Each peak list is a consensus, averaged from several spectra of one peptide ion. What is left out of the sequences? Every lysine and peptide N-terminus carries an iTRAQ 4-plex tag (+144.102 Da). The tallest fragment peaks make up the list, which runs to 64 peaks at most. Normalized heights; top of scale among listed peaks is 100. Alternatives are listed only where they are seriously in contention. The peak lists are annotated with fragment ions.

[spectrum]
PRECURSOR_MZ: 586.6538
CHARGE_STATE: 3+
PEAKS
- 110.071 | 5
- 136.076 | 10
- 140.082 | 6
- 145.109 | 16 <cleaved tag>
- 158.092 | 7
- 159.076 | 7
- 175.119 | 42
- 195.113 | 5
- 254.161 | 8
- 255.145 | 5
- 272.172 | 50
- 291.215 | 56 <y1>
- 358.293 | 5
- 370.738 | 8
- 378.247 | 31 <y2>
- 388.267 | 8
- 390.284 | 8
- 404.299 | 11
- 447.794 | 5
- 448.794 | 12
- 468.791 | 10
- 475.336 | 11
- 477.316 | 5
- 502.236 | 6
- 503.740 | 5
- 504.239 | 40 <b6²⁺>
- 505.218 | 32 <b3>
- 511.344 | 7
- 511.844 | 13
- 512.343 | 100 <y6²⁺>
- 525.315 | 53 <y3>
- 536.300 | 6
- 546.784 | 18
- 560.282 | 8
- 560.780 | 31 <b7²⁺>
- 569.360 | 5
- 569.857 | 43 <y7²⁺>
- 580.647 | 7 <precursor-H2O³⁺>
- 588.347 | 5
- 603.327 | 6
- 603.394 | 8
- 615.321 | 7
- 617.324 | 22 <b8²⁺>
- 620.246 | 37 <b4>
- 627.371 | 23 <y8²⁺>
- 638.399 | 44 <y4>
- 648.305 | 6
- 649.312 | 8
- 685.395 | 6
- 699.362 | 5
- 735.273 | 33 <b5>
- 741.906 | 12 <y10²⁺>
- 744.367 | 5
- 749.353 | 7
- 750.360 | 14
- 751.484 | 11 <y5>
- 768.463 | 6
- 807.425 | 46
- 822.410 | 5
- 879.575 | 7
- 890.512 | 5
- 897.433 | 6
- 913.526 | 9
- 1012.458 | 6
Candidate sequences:
  MNDDDKIIFSK (99%)
Modified residues: only the fixed ones; Elemental formula: C69[13C]9H128N17[15N]3O23S; Bond coverage: 9 of 10

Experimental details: organism=Plasmodium falciparum. The spectra were recorded with HCD fragmentation.